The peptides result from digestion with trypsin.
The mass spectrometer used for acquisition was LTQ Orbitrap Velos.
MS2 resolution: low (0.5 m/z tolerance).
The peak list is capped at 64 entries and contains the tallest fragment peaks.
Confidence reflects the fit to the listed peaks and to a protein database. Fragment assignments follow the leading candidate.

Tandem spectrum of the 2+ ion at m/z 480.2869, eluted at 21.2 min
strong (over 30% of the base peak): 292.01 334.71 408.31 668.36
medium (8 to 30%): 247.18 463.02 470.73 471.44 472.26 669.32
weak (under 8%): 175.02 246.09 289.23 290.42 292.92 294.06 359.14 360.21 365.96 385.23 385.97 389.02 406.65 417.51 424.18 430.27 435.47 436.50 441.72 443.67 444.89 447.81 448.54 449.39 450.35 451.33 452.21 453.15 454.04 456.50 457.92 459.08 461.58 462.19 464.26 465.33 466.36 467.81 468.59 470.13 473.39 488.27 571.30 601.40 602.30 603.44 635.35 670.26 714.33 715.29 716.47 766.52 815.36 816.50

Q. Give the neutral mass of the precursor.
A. In daltons, 958.559, from (m/z − 1.00728) × 2.

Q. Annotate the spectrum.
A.
- 246.09: y2
- 359.14: y3
- 472.26: y4
- 571.30: y5
- 668.36: y6
- 334.71: y6++
- 408.31: y7++
- 292.01: b3
- 389.02: b4
- 488.27: b5
- 601.40: b6
- 714.33: b7
- 470.13: b5-H2O
- 471.44: p-H2O++
- 360.21: y3 iso1
- 473.39: y4 iso1
- 669.32: y6 iso1
- 715.29: b7 iso1

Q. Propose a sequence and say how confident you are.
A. SGFPVIIAR, 99%